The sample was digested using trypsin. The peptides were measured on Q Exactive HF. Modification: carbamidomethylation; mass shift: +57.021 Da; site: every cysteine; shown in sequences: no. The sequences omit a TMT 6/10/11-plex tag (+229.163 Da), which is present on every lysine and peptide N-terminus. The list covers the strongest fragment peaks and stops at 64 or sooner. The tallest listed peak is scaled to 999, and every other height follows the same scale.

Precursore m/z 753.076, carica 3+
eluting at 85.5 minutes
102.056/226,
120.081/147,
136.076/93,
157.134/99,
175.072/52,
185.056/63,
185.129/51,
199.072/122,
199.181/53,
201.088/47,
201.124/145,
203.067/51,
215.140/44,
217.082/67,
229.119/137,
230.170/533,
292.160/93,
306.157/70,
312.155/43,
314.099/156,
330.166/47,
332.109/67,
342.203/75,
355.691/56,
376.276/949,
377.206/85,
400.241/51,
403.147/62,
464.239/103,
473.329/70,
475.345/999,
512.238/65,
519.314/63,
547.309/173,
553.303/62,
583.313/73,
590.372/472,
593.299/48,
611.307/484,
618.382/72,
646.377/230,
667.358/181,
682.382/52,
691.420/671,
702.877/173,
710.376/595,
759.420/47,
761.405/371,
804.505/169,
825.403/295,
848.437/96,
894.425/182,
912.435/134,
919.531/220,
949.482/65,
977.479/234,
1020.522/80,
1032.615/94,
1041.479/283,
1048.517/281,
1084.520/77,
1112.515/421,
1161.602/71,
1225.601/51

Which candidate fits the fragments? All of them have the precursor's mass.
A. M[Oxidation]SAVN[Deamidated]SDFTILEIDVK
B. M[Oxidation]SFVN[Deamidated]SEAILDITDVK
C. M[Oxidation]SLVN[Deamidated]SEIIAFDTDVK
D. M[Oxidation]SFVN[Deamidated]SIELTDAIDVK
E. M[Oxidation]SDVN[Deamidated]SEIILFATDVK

B fits best. The matched b and y ions number 5 for A, 16 for B, 6 for C, 9 for D and 6 for E.

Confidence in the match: 0.99
Assignments:
imm E: 102.056
imm F: 120.081
internal AI-CO: 157.134
internal N[Deamidated]S-CO: 175.072
internal N[Deamidated]S-H2O: 185.056
internal AI: 185.129
internal SE-H2O: 199.072
internal EA: 201.088
internal LD-CO: 201.124
internal N[Deamidated]S: 203.067
internal IT: 215.140
internal SE: 217.082
internal LD: 229.119
tag ion: 230.170
internal DIT-H2O: 312.155
internal N[Deamidated]SE-H2O: 314.099
internal DIT: 330.166
internal N[Deamidated]SE: 332.109
internal ILD: 342.203
y1: 376.276
b1: 377.206
b2-CH4SO: 400.241
internal N[Deamidated]SEA: 403.147
b2: 464.239
y2: 475.345
b3-CH4SO: 547.309
a3: 583.313
y3: 590.372
b3-H2O: 593.299
b3: 611.307
b4-CH4SO: 646.377
a4: 682.382
y4: 691.420
b4: 710.376
b5-CH4SO: 761.405
y5: 804.505
b5: 825.403
b6-CH4SO: 848.437
b6-H2O: 894.425
b6: 912.435
y6: 919.531
b7-CH4SO: 977.479
y7: 1032.615
b7: 1041.479
b8-CH4SO: 1048.517
a8: 1084.520
b8: 1112.515
b9-CH4SO: 1161.602
b9: 1225.601